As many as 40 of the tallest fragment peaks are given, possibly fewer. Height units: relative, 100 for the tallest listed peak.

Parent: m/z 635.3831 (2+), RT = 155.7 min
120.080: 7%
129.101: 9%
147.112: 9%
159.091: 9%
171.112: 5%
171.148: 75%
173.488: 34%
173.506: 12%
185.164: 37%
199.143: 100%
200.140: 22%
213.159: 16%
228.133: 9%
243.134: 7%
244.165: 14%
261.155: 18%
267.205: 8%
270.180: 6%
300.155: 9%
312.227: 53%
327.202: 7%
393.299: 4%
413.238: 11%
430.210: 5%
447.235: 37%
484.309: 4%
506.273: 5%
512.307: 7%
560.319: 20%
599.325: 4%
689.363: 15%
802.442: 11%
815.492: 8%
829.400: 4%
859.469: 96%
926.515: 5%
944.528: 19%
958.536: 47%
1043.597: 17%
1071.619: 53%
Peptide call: VVLVGLEIWNK
Est. probability: 99%
PTMs: none
Mass error: +1.9 ppm
Intensity explained: 77%
Protein's organism: Mus musculus
Assigned peaks: 129.101: y1-H2O | 147.112: y1 | 159.091: immonium W | 171.112: internal-GL | 171.148: a2 | 185.164: internal-VL-CO | 199.143: b2 | 213.159: internal-VL | 243.134: internal-LE | 261.155: y2 | 270.180: internal-LVG | 300.155: internal-GLE | 312.227: b3 | 413.238: internal-GLEI | 430.210: y3-NH3 | 447.235: y3 | 560.319: y4 | 689.363: y5 | 802.442: y6 | 859.469: y7 | 958.536: y8 | 1071.619: y9
Looks chimeric with: NLVELAELELK, 2+, precursor 635.87. Ions: 228.133: b2 | 327.202: b3 | 815.492: y7 | 944.528: y8 | 1043.597: y9

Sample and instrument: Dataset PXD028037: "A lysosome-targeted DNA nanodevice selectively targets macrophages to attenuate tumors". The sample was taken from Mus musculus. Cleavage enzyme: trypsin. Measured on Orbitrap Fusion Lumos (HCD).